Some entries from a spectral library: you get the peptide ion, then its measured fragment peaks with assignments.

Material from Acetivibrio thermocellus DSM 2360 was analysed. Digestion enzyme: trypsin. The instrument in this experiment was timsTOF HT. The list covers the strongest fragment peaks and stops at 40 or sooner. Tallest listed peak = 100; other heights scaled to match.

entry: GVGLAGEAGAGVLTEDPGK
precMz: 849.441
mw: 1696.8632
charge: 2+
Mz: [228.134, 285.156, 299.211, 301.188, 327.203, 370.247, 386.169, 398.241, 416.216, 427.265, 455.267, 471.252, 499.252, 545.260, 566.295, 584.304, 603.312, 603.810, 610.333, 627.349, 637.336, 646.309, 655.340, 686.843, 710.306, 712.366, 759.386, 761.389, 771.388, 783.395, 840.435, 840.939, 915.479, 939.480, 981.967, 982.460, 1043.534, 1114.573, 1300.631, 1371.679]
y: [20, 34, 36, 81, 37, 88, 21, 53, 57, 28, 17, 25, 19, 30, 59, 34, 38, 64, 31, 21, 25, 62, 87, 21, 20, 24, 67, 16, 33, 60, 41, 54, 100, 22, 16, 26, 86, 54, 34, 16]
assignment: ["AGV internal", "GAGV internal", null, "y3", "b4", "a5", null, "b5", "y4", "a6", "b6", null, null, "y5", "b7-H2O", "b7", null, null, null, "a8", "b8-H2O", "y6", "b8", null, null, "b9", "y7", null, "y17 2+", "b10", "b11", "precursor-NH3 2+", "y9", "b12", null, null, "y11", "y12", "y14", "y15"]
Assignment confidence: secure, 99%

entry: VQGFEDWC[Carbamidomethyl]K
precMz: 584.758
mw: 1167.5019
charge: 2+
Mz: [194.083, 211.108, 228.136, 285.156, 288.131, 289.161, 307.144, 347.116, 432.225, 446.270, 449.166, 493.222, 517.701, 526.219, 535.225, 535.725, 545.340, 559.224, 560.200, 567.243, 607.251, 608.247, 609.197, 635.246, 641.253, 708.412, 709.406, 718.278, 719.279, 737.291, 746.286, 795.273, 884.354, 886.364, 893.478, 923.350, 923.363, 941.382, 1052.413, 1069.438]
y: [7, 6, 10, 11, 4, 5, 17, 7, 4, 10, 9, 34, 3, 37, 7, 7, 3, 4, 7, 9, 9, 29, 4, 7, 3, 7, 5, 4, 12, 21, 5, 4, 14, 3, 6, 4, 4, 100, 24, 12]
assignment: [null, "b2-NH3", "b2", "b3", null, null, "y2", "WC[Carbamidomethyl] internal", "b4", null, "GFED internal", "y3", null, "y8-H2O 2+", "y8 2+", "y8 2+ isotope", null, null, null, null, null, "y4", null, null, null, null, null, null, "y5-H2O", "y5", null, null, "y6", null, null, null, "y7-H2O", "y7", "y8-NH3", "y8"]
Assignment confidence: secure, 99%